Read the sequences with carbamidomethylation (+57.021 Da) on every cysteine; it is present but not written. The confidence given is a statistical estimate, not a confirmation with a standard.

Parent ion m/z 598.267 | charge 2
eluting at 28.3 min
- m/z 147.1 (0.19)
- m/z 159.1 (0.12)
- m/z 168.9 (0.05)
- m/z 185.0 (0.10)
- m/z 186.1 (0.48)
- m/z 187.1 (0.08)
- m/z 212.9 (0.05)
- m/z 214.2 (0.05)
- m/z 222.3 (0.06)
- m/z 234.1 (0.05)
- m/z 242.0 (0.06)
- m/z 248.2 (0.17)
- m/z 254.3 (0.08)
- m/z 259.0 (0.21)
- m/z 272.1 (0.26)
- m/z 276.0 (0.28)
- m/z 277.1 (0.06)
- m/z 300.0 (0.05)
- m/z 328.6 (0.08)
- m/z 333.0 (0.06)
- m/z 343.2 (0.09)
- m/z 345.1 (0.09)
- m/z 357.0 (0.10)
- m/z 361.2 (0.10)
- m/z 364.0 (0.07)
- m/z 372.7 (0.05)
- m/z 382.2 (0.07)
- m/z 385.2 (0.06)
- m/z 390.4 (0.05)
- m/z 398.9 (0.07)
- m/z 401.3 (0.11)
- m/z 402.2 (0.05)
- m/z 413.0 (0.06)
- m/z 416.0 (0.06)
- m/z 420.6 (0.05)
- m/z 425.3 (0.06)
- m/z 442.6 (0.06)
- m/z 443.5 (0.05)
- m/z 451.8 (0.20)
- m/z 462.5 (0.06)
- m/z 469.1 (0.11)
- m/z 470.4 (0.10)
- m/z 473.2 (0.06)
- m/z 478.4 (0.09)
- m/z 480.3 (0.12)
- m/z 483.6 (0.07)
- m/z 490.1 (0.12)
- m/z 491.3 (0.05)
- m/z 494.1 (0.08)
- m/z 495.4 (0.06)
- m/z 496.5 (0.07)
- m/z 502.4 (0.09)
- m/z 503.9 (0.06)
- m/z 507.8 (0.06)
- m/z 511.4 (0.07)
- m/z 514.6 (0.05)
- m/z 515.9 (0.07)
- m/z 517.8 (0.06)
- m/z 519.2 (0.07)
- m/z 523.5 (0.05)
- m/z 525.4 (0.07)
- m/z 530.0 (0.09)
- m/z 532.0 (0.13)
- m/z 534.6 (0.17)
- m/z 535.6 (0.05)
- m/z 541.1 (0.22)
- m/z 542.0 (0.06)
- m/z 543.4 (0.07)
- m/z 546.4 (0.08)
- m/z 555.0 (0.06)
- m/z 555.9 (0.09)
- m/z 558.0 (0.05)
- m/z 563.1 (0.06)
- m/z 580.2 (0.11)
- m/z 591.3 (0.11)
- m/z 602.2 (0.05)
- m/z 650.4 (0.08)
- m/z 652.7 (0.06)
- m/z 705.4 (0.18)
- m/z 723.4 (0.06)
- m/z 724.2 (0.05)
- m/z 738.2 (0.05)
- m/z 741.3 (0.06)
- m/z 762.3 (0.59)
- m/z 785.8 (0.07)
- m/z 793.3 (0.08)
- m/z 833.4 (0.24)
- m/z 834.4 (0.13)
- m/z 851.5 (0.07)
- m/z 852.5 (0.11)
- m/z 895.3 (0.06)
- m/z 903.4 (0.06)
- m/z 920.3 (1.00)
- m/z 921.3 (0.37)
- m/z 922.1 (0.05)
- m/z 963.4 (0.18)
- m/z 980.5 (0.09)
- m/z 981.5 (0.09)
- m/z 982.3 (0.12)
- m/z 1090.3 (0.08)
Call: DCSAGNTELTK
Match probability: 99%
Lower-ranked matches: -
Mods: only the fixed ones
Chemical formula: C46H78N14O21S
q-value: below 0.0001
Protein match: Iron-only hydrogenase maturation rSAM protein HydE (hydE, D6GSP9)
Protein's organism: Filifactor alocis
Precursor neutral mass: 1194.519 Da
Explained peaks:
- 147.1: y1
- 248.2: y2
- 276.0: b2
- 343.2: y3-H2O
- 345.1: b3-H2O
- 361.2: y3
- 416.0: b4-H2O
- 490.1: y4
- 591.3: y5
- 705.4: y6
- 762.3: y7
- 833.4: y8
- 834.4: y8 13C
- 903.4: y9-NH3
- 920.3: y9
- 921.3: y9 13C

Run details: Sample source (organism): Filifactor alocis. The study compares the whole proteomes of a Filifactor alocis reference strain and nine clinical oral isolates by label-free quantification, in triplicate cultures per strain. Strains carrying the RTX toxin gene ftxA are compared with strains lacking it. Experimental condition: material: cells; medium: fastidious anaerobe agar; time: 3 days; extract: tryptic digest (PreOmics iST). enzyme=trypsin. Mass spectrometer: Orbitrap Fusion. Fragmentation method: HCD. Fragment tolerance: 0.5 m/z.